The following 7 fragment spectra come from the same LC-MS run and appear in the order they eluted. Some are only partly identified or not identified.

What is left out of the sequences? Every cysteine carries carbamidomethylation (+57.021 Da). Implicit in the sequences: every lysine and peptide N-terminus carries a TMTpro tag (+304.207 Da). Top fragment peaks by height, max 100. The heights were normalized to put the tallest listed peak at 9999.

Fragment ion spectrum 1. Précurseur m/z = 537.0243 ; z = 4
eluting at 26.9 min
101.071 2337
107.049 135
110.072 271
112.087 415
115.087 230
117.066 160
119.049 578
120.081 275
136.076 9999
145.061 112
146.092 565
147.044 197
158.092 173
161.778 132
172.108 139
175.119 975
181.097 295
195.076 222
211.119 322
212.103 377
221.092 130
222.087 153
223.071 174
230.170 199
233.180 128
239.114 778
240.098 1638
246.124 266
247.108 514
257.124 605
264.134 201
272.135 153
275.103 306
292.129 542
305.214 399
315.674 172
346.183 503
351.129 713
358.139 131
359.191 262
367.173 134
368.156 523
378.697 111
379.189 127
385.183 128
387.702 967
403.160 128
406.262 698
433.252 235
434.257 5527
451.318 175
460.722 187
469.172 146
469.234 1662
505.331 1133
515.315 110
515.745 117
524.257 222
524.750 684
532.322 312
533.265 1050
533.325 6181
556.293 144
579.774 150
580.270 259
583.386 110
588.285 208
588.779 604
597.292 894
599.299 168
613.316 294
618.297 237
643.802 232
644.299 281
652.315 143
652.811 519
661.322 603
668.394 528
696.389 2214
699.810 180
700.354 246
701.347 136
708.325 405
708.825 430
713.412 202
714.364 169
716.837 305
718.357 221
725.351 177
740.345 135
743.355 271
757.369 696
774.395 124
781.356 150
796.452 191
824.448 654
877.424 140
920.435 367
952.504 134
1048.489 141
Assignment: EVYQQQQYGSGGR[Methyl]GNR (fairly high)
Marked peaks: y1 at 175.119, y3 at 346.183, y6^2 at 315.674, y7^2 at 359.191, y8 at 774.395, y8^2 at 387.702, y9^2 at 469.234, y10^2 at 533.265, y11^2 at 597.292, y12^2 at 661.322, y13^2 at 725.351, b1 at 434.257, b2 at 533.325, b3 at 696.389, b4 at 824.448, b5 at 952.504, y1-NH3 at 158.092, y2-NH3 at 272.135, y5-NH3 at 556.293, y6-NH3 at 613.316, y7-NH3 at 700.354, y8-NH3 at 757.369, y8-H2O^2 at 378.697, y8-NH3^2 at 379.189, y9-NH3 at 920.435, y9-NH3^2 at 460.722, y10-NH3 at 1048.489, y10-H2O^2 at 524.257, y10-NH3^2 at 524.750, y11-H2O^2 at 588.285, y11-NH3^2 at 588.779, y12-H2O^2 at 652.315, y12-NH3^2 at 652.811, y13-NH3^2 at 716.837, b2-H2O at 515.315, a1 at 406.262, a2 at 505.331, a3 at 668.394, a4 at 796.452, internal GS-CO at 117.066, internal GS at 145.061, internal YG at 221.092, internal QQ at 257.124, internal YQ-CO at 264.134, internal YQ at 292.129, internal QQQ at 385.183, immonium Q at 101.071, immonium R-NH3 at 112.087, immonium Y at 136.076, whole tag at 305.214

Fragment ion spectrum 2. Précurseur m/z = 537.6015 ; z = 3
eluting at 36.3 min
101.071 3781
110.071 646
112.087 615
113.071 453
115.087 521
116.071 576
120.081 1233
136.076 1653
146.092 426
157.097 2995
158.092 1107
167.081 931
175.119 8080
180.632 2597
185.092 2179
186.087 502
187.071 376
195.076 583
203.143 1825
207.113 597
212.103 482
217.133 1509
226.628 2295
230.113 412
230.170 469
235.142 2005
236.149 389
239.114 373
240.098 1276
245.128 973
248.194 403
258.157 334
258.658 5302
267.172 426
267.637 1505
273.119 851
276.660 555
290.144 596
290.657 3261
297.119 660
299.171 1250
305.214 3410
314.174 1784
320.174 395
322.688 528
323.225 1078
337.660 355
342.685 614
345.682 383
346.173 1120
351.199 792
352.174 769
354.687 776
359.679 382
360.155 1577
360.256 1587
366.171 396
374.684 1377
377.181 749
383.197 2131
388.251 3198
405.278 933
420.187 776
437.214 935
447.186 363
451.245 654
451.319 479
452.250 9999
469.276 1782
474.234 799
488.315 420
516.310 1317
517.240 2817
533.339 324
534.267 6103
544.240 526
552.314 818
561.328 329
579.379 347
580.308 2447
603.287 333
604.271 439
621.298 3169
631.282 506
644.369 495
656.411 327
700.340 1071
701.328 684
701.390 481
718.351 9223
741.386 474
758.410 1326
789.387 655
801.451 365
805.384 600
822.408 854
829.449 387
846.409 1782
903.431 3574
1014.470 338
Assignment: M[Oxidation]QQGGAPSPFDR (high)
Marked peaks: y1 at 175.119, y2 at 290.144, y3 at 437.214, y4 at 534.267, y4^2 at 267.637, y5 at 621.298, y6 at 718.351, y6^2 at 359.679, y7 at 789.387, y8 at 846.409, y9 at 903.431, b1 at 452.250, b2 at 580.308, b5 at 822.408, y1-NH3 at 158.092, y2-NH3 at 273.119, y3-NH3 at 420.187, y4-NH3 at 517.240, y5-H2O at 603.287, y5-NH3 at 604.271, y6-H2O at 700.340, y6-NH3 at 701.328, y10-NH3 at 1014.470, b2-CH4SO at 516.310, b3-CH4SO at 644.369, b4-CH4SO at 701.390, b5-CH4SO at 758.410, b5-NH3 at 805.384, b6-CH4SO at 829.449, a2 at 552.314, internal PS-CO at 157.097, internal PS-H2O at 167.081, internal PS at 185.092, internal QG at 186.087, internal PF-CO at 217.133, internal PF at 245.128, internal PFD at 360.155, internal SPFD at 447.186, internal PSPFD at 544.240, immonium Q at 101.071, immonium R-NH3 at 112.087, immonium F at 120.081, whole tag at 305.214

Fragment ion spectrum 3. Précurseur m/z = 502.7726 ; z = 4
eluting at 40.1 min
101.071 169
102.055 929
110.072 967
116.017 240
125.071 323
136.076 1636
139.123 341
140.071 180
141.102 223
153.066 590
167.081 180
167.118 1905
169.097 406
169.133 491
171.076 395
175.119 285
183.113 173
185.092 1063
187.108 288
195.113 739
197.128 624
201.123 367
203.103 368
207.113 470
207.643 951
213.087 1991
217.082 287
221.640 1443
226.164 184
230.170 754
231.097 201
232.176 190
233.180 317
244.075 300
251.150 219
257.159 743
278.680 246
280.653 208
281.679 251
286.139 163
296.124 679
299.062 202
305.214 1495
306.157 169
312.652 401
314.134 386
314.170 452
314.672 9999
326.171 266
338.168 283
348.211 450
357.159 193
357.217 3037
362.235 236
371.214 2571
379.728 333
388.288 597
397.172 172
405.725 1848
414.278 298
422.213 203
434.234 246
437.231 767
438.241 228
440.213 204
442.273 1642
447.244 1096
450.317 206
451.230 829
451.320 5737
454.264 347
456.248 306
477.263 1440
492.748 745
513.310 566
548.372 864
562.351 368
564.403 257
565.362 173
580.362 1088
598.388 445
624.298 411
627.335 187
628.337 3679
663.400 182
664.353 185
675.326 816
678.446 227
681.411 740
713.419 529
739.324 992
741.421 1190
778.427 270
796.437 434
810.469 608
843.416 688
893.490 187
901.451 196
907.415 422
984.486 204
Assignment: HADICTLPDTEK (high)
Marked peaks: y1 at 451.320, y1^2 at 226.164, y2 at 580.362, y3 at 681.411, y4 at 796.437, y5 at 893.490, y5^2 at 447.244, b1 at 442.273, b1^2 at 221.640, b2 at 513.310, b2^2 at 257.159, b3 at 628.337, b3^2 at 314.672, b4 at 741.421, b4^2 at 371.214, b5 at 901.451, b5^2 at 451.230, y2-H2O at 562.351, y2-H2O^2 at 281.679, y3-H2O at 663.400, y4-H2O at 778.427, y5-H2O^2 at 438.241, b6-H2O at 984.486, b6-H2O^2 at 492.748, a1 at 414.278, internal PD-CO at 185.092, internal TE-CO at 203.103, internal PD at 213.087, internal DT at 217.082, internal TE at 231.097, internal PDT-H2O at 296.124, internal PDT at 314.134, internal LPD at 326.171, immonium E at 102.055, immonium H at 110.072, whole tag at 305.214

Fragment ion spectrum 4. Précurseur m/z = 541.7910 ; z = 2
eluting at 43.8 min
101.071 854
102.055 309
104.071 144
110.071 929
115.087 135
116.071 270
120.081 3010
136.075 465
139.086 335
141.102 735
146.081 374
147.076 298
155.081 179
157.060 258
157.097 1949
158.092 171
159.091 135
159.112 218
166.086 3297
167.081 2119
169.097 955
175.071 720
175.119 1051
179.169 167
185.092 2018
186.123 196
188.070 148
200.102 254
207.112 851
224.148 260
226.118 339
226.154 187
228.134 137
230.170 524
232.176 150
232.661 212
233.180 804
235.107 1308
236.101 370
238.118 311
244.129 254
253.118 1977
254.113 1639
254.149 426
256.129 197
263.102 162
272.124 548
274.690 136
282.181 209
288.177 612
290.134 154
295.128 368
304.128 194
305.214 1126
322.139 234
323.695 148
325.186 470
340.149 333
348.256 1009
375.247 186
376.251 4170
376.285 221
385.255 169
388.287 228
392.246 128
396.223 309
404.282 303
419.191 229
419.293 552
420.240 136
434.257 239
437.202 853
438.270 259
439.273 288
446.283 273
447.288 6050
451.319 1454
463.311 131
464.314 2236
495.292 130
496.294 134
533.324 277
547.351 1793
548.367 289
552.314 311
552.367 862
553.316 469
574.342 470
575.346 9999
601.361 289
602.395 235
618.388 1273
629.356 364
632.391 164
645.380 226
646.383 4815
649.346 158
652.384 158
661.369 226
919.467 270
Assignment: AAQAPSSF (high)
Marked peaks: y1 at 166.086, y2 at 253.118, y3 at 340.149, y4 at 437.202, b1 at 376.251, b2 at 447.288, b3 at 575.346, b4 at 646.383, y2-H2O at 235.107, y3-H2O at 322.139, y4-H2O at 419.191, b4-NH3 at 629.356, a1 at 348.256, a2 at 419.293, a3 at 547.351, a4 at 618.388, internal AP-CO at 141.102, internal SS-CO at 147.076, internal SS-H2O at 157.060, internal PS-CO at 157.097, internal PS-H2O at 167.081, internal AP at 169.097, internal SS at 175.071, internal PS at 185.092, internal AQ at 200.102, internal APS-H2O at 238.118, internal PSS-H2O at 254.113, internal APS at 256.129, internal PSS at 272.124, immonium Q at 101.071, immonium F at 120.081, whole tag at 305.214

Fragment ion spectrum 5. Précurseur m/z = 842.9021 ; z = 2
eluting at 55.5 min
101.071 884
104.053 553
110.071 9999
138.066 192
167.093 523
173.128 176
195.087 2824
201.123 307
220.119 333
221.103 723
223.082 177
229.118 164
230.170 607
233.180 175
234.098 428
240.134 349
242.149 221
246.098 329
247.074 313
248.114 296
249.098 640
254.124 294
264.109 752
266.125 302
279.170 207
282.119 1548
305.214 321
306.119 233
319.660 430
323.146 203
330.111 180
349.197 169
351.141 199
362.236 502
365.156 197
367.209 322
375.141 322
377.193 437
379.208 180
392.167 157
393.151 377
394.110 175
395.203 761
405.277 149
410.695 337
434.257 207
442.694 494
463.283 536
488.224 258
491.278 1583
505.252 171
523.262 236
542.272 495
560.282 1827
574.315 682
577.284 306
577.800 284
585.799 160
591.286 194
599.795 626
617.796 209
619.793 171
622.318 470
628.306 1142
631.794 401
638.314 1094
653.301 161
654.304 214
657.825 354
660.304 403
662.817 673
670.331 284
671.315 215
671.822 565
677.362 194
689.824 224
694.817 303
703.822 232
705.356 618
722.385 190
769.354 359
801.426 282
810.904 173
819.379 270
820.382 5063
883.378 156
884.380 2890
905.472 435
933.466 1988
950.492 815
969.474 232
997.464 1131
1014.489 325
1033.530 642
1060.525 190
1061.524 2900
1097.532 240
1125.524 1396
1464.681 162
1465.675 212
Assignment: GEM[Oxidation]MDLQHGSLF (low); alternatively GEMM[Oxidation]DLQHGSLF (low)
Marked peaks (best match): y2 at 279.170, y5 at 560.282, y7 at 801.426, b1 at 362.236, b2 at 491.278, b3 at 638.314, b4 at 769.354, b5 at 884.380, b6 at 997.464, b7 at 1125.524, b8^2 at 631.794, b9^2 at 660.304, b10^2 at 703.822, y5-H2O at 542.272, y6-H2O at 670.331, y6-NH3 at 671.315, b3-CH4SO at 574.315, b4-CH4SO at 705.356, b5-CH4SO at 820.382, b6-CH4SO at 933.466, b7-CH4SO at 1061.524, b10-H2O^2 at 694.817, a2 at 463.283, a6 at 969.474, a7 at 1097.532, p-CH4SO^2 at 810.904, internal HGS-H2O at 264.109, internal HGS at 282.119, internal QHG at 323.146, internal LQH at 379.208, internal M[Oxidation]MD at 394.110, internal HGSL at 395.203, immonium Q at 101.071, immonium M at 104.053, immonium H at 110.071, whole tag at 305.214

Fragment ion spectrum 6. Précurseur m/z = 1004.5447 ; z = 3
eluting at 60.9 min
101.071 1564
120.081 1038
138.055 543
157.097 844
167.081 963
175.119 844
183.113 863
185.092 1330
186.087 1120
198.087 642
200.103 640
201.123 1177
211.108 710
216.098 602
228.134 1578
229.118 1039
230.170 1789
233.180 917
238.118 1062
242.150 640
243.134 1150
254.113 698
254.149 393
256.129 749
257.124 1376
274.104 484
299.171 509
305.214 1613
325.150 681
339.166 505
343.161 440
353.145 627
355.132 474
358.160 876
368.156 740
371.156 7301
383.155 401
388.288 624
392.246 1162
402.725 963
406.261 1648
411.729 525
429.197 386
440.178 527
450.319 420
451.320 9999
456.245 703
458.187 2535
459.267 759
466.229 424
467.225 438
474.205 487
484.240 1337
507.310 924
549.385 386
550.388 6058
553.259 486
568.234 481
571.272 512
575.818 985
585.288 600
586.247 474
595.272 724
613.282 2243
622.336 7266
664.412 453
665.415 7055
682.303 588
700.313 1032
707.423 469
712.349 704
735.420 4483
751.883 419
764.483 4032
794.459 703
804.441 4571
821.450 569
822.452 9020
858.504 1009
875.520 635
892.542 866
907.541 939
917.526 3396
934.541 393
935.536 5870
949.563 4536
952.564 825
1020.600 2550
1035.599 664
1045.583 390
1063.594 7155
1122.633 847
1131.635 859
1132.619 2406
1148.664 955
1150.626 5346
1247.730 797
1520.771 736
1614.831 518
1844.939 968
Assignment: TTDLSIQSPSADLEVQAGQVDVK selected as M+2 (high)
Marked peaks: y1 at 451.320, y2 at 550.388, y3 at 665.415, y4 at 764.483, y5 at 892.542, y6 at 949.563, y7 at 1020.600, y8 at 1148.664, y9 at 1247.730, b1 at 406.261, b2 at 507.310, b3 at 622.336, b4 at 735.420, b5 at 822.452, b6 at 935.536, b7 at 1063.594, b8 at 1150.626, b12 at 1520.771, y5-NH3 at 875.520, y8-NH3 at 1131.635, b5-H2O at 804.441, b6-H2O at 917.526, b7-H2O at 1045.583, b8-H2O at 1132.619, b15-NH3 at 1844.939, a4 at 707.423, a5 at 794.459, a6 at 907.541, a7 at 1035.599, a8 at 1122.633, internal SP-CO at 157.097, internal SP-H2O at 167.081, internal LS-H2O at 183.113, internal SP at 185.092, internal GQ at 186.087, internal QS-H2O at 198.087, internal QA at 200.103, internal LS at 201.123, internal QS at 216.098, internal VQ at 228.134, internal DL at 229.118, internal PSA-H2O at 238.118, internal IQ at 242.150, internal LE at 243.134, internal PSA at 256.129, internal QAG at 257.124, internal SAD at 274.104, internal VQA at 299.171, internal QVD at 343.161, internal DLE at 358.160, internal PSAD at 371.156, internal ADLE at 429.197, internal PSADL at 484.240, internal PSADLE at 613.282, immonium Q at 101.071, whole tag at 305.214

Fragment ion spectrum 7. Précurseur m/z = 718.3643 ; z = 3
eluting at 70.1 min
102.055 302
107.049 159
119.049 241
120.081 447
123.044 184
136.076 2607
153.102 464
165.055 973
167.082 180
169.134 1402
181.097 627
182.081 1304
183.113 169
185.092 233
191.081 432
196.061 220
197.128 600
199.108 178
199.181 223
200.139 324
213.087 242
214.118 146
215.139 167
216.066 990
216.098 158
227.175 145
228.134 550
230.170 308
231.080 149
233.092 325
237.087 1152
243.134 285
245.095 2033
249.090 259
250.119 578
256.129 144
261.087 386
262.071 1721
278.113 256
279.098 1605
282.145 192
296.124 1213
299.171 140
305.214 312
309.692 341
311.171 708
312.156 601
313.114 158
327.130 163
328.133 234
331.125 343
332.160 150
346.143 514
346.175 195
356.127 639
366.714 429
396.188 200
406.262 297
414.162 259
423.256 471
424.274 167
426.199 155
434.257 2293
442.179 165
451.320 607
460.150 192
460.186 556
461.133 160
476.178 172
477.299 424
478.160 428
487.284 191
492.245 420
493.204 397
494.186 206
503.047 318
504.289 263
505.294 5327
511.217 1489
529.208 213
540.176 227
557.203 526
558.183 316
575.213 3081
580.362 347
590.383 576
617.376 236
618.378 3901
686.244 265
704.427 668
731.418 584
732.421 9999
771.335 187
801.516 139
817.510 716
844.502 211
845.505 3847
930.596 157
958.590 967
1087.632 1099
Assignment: EAINLLEPM[Oxidation]TNDPVNY (high)
Marked peaks: y1 at 182.081, y2 at 296.124, y4 at 492.245, b1 at 434.257, b2 at 505.294, b3 at 618.378, b4 at 732.421, b5 at 845.505, b6 at 958.590, b7 at 1087.632, y2-H2O at 278.113, y2-NH3 at 279.098, b2-H2O at 487.284, a1 at 406.262, a2 at 477.299, a3 at 590.383, a4 at 704.427, a5 at 817.510, a6 at 930.596, internal PV-CO at 169.134, internal DP-CO at 185.092, internal PV at 197.128, internal LL-CO at 199.181, internal IN-CO at 200.139, internal DP at 213.087, internal VN at 214.118, internal LE-CO at 215.139, internal TN at 216.098, internal LL at 227.175, internal IN at 228.134, internal M[Oxidation]T-H2O at 231.080, internal LE at 243.134, internal PM[Oxidation] at 245.095, internal M[Oxidation]T at 249.090, internal AIN at 299.171, internal PVN at 311.171, internal DPV at 312.156, internal TND-H2O at 313.114, internal NDP at 327.130, internal PM[Oxidation]T-H2O at 328.133, internal TND at 331.125, internal PM[Oxidation]T at 346.143, internal NDPV at 426.199, internal PM[Oxidation]TN at 460.186, internal M[Oxidation]TND at 478.160, internal PM[Oxidation]TND at 575.213, immonium E at 102.055, immonium Y at 136.076, whole tag at 305.214

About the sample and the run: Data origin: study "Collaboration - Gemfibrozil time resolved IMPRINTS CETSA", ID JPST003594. This sample is of Homo sapiens origin. PC3 cells treated with gemfibrozil or DMSO, heat-challenged at several temperatures, soluble proteins digested, TMT16 labelled and pooled per temperature, fractionated offline, analysed on a Q Exactive. Conditions of this sample: strain: PC3; fraction: 5. Digestion of the proteins employed trypsin. For these measurements the instrument was Q Exactive and fragmentation was done by HCD.